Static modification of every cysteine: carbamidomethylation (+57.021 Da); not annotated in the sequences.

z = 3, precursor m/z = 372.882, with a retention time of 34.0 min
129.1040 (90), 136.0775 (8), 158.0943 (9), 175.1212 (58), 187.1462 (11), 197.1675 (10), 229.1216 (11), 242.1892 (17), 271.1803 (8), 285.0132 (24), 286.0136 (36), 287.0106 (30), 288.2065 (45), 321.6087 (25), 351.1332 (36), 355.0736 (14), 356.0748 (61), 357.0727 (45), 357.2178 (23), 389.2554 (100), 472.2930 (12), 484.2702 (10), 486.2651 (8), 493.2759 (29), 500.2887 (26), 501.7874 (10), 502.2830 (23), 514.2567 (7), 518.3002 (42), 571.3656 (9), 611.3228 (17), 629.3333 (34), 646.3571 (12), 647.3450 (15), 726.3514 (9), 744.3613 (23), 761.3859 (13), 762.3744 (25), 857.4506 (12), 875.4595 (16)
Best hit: IKLDQ[Deamidated]ETLR
ID confidence: almost certain, 99%
Modifications: deamidation on Q5 | Elemental formula: C48H85N13O17 | Calculated mass: 1115.6186 Da | Share of listed intensity explained: 52% | Organism: Homo sapiens | Order not fixed by the main ion series: none
Ion assignments: {"158.0943": "y1-NH3", "175.1212": "y1", "229.1216": "int. LD", "242.1892": "b2", "271.1803": "y2-NH3", "288.2065": "y2", "357.2178": "int. KLD", "389.2554": "y3", "486.2651": "int. KLDQ[Deamidated]", "493.2759": "y8-H2O^2", "500.2887": "y4-H2O", "502.2830": "y8^2", "518.3002": "y4", "629.3333": "y5-H2O", "647.3450": "y5", "744.3613": "y6-H2O", "762.3744": "y6", "857.4506": "y7-H2O", "875.4595": "y7"}

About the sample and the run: The sample comes from Homo sapiens. Digestion enzyme: trypsin. The fragmentation method was HCD.